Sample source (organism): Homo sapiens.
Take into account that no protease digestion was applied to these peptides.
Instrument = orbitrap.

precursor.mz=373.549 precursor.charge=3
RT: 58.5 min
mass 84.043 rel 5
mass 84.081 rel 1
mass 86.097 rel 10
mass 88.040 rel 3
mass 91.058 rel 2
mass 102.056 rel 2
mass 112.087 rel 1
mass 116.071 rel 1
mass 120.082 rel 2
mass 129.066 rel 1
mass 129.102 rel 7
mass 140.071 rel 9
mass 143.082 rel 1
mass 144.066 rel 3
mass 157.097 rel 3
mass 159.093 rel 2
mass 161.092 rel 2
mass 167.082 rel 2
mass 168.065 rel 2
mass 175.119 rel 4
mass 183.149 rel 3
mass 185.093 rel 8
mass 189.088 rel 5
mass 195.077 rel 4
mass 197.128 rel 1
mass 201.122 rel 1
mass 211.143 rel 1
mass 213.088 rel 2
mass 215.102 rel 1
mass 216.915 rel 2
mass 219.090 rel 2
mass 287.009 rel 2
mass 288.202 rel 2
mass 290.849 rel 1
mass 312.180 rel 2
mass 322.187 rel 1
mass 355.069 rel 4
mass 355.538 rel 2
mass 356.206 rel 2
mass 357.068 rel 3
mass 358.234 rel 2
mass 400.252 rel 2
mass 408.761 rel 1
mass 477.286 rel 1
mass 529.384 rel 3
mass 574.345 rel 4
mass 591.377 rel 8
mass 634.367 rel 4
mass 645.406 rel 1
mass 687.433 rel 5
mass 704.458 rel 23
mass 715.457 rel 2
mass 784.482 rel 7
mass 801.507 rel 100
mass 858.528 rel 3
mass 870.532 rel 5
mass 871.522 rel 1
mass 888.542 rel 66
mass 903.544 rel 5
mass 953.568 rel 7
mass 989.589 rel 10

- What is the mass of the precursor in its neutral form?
  The m/z less the proton mass (1.00728), all multiplied by 3, is 1117.625 Da.

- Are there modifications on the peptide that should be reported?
  No, there is none to report.

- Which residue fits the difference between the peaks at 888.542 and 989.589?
  The gap equals 101.047 and corresponds to threonine (T), which has a residue mass of 101.048.

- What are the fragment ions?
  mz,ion
175.12,y1
322.19,y2
591.38,y4
704.46,y5
801.51,y6
888.54,y7
989.59,y8
574.35,y4-NH3
687.43,y5-NH3
784.48,y6-NH3
870.53,y7-H2O
871.52,y7-NH3
213.09,b2-H2O
102.06,a1
157.10,int. SP-CO
161.09,int. TS-CO
167.08,int. SP-H2O
183.15,int. PL-CO
185.09,int. SP
189.09,int. TS
211.14,int. PL
86.10,Imm-L/I
112.09,Imm-R-NH3
120.08,Imm-F

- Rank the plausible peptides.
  {"ETSPLLRFR": "near certain"}

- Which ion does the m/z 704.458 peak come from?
  m/z 704.458 is labelled y5, which refers to the last 5 residues (LLRFR), charge 1+.

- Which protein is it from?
  Diphosphomevalonate decarboxylase (MVD, P53602), residues 220 to 228.

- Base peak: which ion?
  m/z 801.507, ion y6, the last 6 residues (PLLRFR), charge 1+.

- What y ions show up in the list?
  y1, y2, y4, y5, y6, y7 and y8.